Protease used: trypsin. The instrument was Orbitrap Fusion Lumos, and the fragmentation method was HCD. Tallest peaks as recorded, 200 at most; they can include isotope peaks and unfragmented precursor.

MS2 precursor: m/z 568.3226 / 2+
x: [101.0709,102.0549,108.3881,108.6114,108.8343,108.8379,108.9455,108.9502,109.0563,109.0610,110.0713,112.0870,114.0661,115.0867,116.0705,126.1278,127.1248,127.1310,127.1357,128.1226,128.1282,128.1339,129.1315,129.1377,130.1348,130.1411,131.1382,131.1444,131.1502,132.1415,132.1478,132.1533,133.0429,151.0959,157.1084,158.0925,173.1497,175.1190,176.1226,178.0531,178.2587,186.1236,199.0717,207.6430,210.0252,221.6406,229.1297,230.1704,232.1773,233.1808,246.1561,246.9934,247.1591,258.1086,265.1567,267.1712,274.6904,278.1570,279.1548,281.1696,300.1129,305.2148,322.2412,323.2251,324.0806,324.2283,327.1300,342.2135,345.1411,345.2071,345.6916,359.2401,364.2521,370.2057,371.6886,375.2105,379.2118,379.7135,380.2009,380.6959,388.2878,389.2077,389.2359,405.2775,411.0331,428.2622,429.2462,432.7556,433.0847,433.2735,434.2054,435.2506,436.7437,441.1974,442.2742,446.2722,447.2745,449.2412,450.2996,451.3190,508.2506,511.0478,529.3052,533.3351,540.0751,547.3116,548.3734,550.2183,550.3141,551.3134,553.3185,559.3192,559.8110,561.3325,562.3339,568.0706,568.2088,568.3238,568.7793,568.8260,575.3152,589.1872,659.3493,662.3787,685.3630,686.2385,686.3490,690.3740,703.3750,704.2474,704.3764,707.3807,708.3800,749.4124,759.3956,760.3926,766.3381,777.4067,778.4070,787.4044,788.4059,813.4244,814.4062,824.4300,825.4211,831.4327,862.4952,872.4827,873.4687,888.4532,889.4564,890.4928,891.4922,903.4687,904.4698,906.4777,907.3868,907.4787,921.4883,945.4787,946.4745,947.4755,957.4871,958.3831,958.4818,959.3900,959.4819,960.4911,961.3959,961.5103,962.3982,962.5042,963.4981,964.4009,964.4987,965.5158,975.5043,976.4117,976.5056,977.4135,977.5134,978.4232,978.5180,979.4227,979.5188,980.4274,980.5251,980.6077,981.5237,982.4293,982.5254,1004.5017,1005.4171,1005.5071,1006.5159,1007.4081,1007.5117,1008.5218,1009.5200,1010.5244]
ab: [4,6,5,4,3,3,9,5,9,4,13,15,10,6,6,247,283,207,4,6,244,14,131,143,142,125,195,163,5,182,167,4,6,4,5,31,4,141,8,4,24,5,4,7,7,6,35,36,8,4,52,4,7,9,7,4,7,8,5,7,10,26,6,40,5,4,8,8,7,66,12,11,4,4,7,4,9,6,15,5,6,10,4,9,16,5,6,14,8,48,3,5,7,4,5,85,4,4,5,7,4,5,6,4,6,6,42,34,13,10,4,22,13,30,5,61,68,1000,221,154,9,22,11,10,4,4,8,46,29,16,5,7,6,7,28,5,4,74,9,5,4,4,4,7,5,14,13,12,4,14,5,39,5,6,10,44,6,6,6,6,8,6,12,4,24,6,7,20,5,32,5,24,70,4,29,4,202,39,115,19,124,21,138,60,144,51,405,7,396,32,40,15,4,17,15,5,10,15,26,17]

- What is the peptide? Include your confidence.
  1) (tmtpro)-QQESLAR, 0.99

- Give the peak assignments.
  568.3238 prec++, 127.1248 reporter ion, 126.1278 reporter ion, 128.1282 reporter ion, 127.1310 reporter ion, 131.1382 reporter ion, 132.1415 reporter ion, 132.1478 reporter ion, 131.1444 reporter ion, 568.8260 prec++ isotope, 129.1377 reporter ion, 130.1348 reporter ion, 175.1190 y1, 129.1315 reporter ion, 130.1411 reporter ion, 446.2722 y4, 777.4067 b4, 246.1561 y2, 433.2735 b1, 690.3740 b3, 890.4928 b5, 229.1297 y2-NH3, 158.0925 y1-NH3, 561.3325 b2, 703.3750 y6, 759.3956 b4-H2O, 305.2148 whole tag, 559.3192 prec-H2O++, 112.0870 imm R-NH3, 128.1339 reporter ion, 862.4952 a5, 559.8110 prec-NH3++, 872.4827 b5-H2O, 359.2401 y3, 662.3787 a3, 575.3152 y5, 405.2775 a1, 778.4070 b4 isotope, 327.1300 int QES-H2O, 342.2135 y3-NH3, 176.1226 y1 isotope, 686.3490 y6-NH3, 345.1411 int QES, 749.4124 a4, 247.1591 y2 isotope, 429.2462 y4-NH3, 102.0549 imm E, 128.1226 reporter ion, 157.1084 y1-H2O, 279.1548 y5-H2O++, 562.3339 b2 isotope, 891.4922 b5 isotope, 131.1502 reporter ion, 428.2622 y4-H2O, 704.3764 y6 isotope, 760.3926 b4-H2O isotope, 873.4687 b5-NH3, 101.0709 imm Q, 533.3351 a2, 127.1357 reporter ion, 447.2745 y4 isotope, 685.3630 y6-H2O, 132.1533 reporter ion

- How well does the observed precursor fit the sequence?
  Since the calculated m/z is 568.3232, the error works out to -1.0 ppm.

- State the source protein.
  2-oxoisovalerate dehydrogenase subunit alpha, mitochondrial (Bckdha, P50136), residues 420 to 426.

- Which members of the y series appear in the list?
  y1, y2, y3, y4, y5 and y6.